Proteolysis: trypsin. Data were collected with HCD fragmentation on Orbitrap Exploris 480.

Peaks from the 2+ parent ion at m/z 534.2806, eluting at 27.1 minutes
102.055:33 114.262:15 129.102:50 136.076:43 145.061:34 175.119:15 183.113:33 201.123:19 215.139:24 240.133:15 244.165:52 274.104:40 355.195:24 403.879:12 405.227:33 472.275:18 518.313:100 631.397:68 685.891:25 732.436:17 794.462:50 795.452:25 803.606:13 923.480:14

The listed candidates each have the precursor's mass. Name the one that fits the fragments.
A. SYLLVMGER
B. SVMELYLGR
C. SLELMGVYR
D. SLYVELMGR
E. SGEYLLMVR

E, SGEYLLMVR.

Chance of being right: 99%
Interpreted peaks:
518.313 → y4
631.397 → y5
794.462 → y6
136.076 → imm Y
274.104 → b3
145.061 → b2
102.055 → imm E
405.227 → y3
175.119 → y1